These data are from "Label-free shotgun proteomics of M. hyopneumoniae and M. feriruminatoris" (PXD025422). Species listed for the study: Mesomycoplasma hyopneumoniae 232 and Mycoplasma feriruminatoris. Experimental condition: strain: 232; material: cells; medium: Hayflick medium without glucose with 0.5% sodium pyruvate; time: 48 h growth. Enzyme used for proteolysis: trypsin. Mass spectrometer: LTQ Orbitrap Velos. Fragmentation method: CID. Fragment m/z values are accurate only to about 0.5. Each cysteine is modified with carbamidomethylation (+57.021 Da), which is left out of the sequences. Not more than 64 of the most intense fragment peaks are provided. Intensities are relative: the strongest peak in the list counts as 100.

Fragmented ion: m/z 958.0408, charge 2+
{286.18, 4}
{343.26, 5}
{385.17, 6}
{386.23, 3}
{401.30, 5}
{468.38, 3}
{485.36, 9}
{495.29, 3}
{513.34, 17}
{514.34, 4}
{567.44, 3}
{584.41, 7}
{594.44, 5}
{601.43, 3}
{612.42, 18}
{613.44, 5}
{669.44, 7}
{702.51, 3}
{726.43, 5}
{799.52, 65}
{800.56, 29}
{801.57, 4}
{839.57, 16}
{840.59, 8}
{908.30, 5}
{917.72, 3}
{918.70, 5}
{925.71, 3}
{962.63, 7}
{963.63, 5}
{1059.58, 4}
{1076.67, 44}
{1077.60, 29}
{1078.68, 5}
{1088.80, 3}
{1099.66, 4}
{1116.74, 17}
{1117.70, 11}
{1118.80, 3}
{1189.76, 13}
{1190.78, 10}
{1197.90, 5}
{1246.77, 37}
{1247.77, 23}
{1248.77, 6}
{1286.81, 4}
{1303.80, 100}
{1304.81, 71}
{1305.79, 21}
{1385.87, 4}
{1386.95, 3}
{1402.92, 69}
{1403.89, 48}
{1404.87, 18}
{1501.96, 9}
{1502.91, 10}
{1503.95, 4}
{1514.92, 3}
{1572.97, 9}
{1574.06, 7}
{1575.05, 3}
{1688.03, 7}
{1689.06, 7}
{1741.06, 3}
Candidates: {"KVDAVVGGLNYPTAEILR": "firm"}
Mods: none | Elemental formula: C86H143N23O26 | Theoretical neutral mass: 1914.0575 Da | Precursor error: +5.0 ppm | Intensity explained: 86% | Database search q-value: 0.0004 | Species: Mesomycoplasma hyopneumoniae | Measured neutral mass: 1914.067 Da
Peak annotations: b3 = 343.26; y3 = 401.30; a5 = 485.36; b5-H2O = 495.29; b5 = 513.34; b5 M+1 = 514.34; b6-H2O = 594.44; y5 = 601.43; b6 = 612.42; b6 M+1 = 613.44; b7 = 669.44; y6 = 702.51; b8 = 726.43; y7 = 799.52; y7 M+1 = 800.56; b9 = 839.57; b9 M+1 = 840.59; a10 = 925.71; y8 = 962.63; y8 M+1 = 963.63; y9-NH3 = 1059.58; y9 = 1076.67; y9 M+1 = 1077.60; a11 = 1088.80; b11-NH3 = 1099.66; b11 = 1116.74; b11 M+1 = 1117.70; y10 = 1189.76; y10 M+1 = 1190.78; y11 = 1246.77; y11 M+1 = 1247.77; y12 = 1303.80; y12 M+1 = 1304.81; y13 = 1402.92; y13 M+1 = 1403.89; y14 = 1501.96; y14 M+1 = 1502.91; b15 = 1514.92; y15 = 1572.97; y15 M+1 = 1574.06; y16 = 1688.03; y16 M+1 = 1689.06; b17 = 1741.06